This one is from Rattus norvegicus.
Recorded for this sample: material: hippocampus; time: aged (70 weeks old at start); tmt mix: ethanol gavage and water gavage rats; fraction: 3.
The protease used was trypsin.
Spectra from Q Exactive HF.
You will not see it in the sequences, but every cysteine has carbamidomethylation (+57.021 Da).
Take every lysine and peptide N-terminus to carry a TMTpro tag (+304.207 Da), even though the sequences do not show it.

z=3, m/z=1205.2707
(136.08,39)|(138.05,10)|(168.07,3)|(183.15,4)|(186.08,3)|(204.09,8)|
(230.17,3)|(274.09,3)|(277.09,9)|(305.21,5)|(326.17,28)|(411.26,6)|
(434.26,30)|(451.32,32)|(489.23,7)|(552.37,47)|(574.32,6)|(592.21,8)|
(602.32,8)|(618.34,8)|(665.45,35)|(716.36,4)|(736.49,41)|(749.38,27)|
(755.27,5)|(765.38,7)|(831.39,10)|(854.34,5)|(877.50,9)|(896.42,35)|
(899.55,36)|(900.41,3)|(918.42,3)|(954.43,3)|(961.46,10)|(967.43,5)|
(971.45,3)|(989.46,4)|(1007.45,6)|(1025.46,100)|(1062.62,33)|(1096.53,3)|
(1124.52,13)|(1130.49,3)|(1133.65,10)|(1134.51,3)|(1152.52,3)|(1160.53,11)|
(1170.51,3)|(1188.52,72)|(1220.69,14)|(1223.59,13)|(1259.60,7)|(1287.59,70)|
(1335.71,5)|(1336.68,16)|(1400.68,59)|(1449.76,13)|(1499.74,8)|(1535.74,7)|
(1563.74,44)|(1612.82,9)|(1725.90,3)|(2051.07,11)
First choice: EPSMM[Oxidation]EYVLYPLDLYNDSAYYALTK (0.65); or EPSM[Oxidation]MEYVLYPLDLYNDSAYYALTK (0.30)
Localization is not certain.
Source protein: Cytoplasmic FMR1-interacting protein (Cyfip2, A0A0G2JT63); Location: 681-705; Taxon: Rattus norvegicus; Measured neutral mass: 3612.790 Da
Peak labels, assuming the first: 136.08 immonium Y; 277.09 M[Oxidation]E internal; 305.21 cleaved tag; 326.17 PLD internal; 434.26 b1; 451.32 y1; 489.23 YPLD internal; 552.37 y2; 592.21 PSMM[Oxidation]E internal; 602.32 PLDLY internal; 618.34 b3; 665.45 y3; 716.36 PLDLYN internal; 736.49 y4; 749.38 b4; 755.27 PSMM[Oxidation]EY internal; 896.42 b5; 899.55 y5; 961.46 b6-CH4SO; 1007.45 b6-H2O; 1025.46 b6; 1062.62 y6; 1124.52 b7-CH4SO; 1133.65 y7; 1160.53 a7; 1170.51 b7-H2O; 1188.52 b7; 1220.69 y8; 1223.59 b8-CH4SO; 1259.60 a8; 1287.59 b8; 1335.71 y9; 1336.68 b9-CH4SO; 1400.68 b9; 1449.76 y10; 1499.74 b10-CH4SO; 1535.74 a10; 1563.74 b10; 1612.82 y11; 1725.90 y12; 2051.07 y15